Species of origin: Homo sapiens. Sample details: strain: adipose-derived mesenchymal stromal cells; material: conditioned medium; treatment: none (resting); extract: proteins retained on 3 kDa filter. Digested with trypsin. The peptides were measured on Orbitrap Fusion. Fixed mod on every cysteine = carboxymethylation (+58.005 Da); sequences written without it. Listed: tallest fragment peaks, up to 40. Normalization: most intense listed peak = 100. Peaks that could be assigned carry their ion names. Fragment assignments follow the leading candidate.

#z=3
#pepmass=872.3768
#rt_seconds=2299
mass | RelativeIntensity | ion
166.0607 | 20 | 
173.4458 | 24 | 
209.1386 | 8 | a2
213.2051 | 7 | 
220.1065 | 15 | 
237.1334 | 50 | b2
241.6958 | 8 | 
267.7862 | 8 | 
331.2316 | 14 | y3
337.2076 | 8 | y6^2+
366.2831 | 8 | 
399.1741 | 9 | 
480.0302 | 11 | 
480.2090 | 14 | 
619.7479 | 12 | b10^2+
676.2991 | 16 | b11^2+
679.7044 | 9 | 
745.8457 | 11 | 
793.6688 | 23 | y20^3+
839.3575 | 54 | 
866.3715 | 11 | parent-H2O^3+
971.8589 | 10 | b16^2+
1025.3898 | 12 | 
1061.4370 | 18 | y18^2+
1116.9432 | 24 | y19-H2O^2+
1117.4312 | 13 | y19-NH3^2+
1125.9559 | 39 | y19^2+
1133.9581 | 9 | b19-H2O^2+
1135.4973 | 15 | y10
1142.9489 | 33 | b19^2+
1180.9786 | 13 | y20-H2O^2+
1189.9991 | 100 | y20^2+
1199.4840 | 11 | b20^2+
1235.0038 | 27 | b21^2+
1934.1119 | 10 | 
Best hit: VHKECCHGDLLECADDRADLAK (90%)
Mods: only the fixed ones
Chemical formula: C105H167N31O41S3
Calculated mass: 2614.1098 Da
Error: -0.5 ppm
Matched intensity: 67%
Species: Bos taurus
Precursor neutral mass: 2614.109 Da
Order not shown by the fragments: V1-H2, C5-L10, C13-D16, R17-D19